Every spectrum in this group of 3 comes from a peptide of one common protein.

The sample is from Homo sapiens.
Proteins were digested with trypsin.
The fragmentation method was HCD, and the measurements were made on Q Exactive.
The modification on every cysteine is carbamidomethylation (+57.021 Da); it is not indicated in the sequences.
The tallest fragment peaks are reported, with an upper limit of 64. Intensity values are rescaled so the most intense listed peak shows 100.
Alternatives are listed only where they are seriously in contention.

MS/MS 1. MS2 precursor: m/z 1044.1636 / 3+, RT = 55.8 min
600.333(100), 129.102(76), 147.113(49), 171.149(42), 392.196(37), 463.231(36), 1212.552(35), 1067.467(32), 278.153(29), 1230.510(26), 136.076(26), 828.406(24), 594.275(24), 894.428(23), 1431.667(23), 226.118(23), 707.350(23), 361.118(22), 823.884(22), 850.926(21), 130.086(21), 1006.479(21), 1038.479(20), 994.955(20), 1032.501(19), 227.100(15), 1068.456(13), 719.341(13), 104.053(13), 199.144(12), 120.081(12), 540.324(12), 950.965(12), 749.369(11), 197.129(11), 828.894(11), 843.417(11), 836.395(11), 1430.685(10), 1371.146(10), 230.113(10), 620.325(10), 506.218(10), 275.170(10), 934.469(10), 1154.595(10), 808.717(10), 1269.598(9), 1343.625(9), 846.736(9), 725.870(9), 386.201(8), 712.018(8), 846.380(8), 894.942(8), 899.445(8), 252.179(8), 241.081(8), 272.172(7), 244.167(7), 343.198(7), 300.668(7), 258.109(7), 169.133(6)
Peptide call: DKFDGRPTKPPPNSYSLYCAELMANMK
Certainty: high
What each peak is:
104.053 → M immonium
120.081 → F immonium
129.102 → y1-H2O
130.086 → y1-NH3
136.076 → Y immonium
147.113 → y1
226.118 → b2-H2O
227.100 → b2-NH3
278.153 → y2
361.118 → internal CAE
392.196 → y3
463.231 → y4
506.218 → b4
594.275 → y5
620.325 → b11^2
707.350 → y6
719.341 → b6
725.870 → b13^2
836.395 → y7
850.926 → b15^2
894.428 → b16^2
899.445 → b8-H2O
950.965 → b17^2
994.955 → y17^2
1032.501 → b18^2
1038.479 → parent-NH3^3
1067.467 → y9
1212.552 → b21^2
1230.510 → y10
1343.625 → y11

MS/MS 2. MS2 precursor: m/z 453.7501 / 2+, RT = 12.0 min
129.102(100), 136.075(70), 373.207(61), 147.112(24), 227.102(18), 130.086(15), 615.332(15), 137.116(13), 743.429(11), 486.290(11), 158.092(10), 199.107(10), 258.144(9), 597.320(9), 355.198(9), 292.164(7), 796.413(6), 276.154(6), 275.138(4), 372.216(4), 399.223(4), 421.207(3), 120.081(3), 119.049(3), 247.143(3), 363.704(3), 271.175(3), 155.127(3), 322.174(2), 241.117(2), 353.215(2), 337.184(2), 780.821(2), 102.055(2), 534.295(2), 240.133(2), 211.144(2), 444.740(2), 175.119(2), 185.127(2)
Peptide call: YKELPEK
Certainty: high
What each peak is:
102.055 → E immonium
129.102 → y1-H2O
130.086 → y1-NH3
136.075 → Y immonium
147.112 → y1
199.107 → internal PE-CO
211.144 → internal LP
227.102 → internal PE
258.144 → y2-H2O
275.138 → b2-NH3
276.154 → y2
292.164 → b2
355.198 → y3-H2O
363.704 → y6-NH3^2
372.216 → y6^2
373.207 → y3
421.207 → b3
444.740 → parent-H2O^2
486.290 → y4
534.295 → b4
597.320 → y5-H2O
615.332 → y5
743.429 → y6

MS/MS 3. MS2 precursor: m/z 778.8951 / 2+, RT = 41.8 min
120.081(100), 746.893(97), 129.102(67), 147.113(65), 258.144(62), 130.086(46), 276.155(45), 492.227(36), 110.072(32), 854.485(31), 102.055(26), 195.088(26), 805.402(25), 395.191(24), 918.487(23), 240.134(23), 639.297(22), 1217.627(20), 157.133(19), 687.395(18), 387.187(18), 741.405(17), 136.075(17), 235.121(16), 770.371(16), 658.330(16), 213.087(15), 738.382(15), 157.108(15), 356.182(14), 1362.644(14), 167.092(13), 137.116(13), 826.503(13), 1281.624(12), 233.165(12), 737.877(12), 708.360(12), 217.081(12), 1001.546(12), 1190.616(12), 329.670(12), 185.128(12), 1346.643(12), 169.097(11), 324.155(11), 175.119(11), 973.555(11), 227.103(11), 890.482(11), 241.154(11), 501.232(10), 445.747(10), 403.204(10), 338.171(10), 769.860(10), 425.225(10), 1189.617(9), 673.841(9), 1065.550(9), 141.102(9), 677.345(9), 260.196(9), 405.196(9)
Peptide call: RPVSAM[+15.9949]FIFSEEK
Certainty: high
What each peak is:
102.055 → E immonium
120.081 → F immonium
129.102 → y1-H2O
130.086 → y1-NH3
147.113 → y1
258.144 → y2-H2O
276.155 → y2
329.670 → b6^2
387.187 → y3-H2O
403.204 → b7^2
405.196 → y3
492.227 → y4
639.297 → y5
658.330 → b6
741.405 → b7-CH4SO
746.893 → parent-CH4SO^2
770.371 → parent-NH3^2
805.402 → b7
854.485 → b8-CH4SO
918.487 → b8
1065.550 → b9
1217.627 → b11-CH4SO
1281.624 → b11

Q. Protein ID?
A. Nucleolar transcription factor 1 (UBTF, P17480).

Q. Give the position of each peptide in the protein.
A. YKELPEK (150-156), DKFDGRPTKPPPNSYSLYCAELMANMK (291-317), RPVSAMFIFSEEK (409-421).

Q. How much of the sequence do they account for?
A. Coverage: 47 of 764 residues, 6%.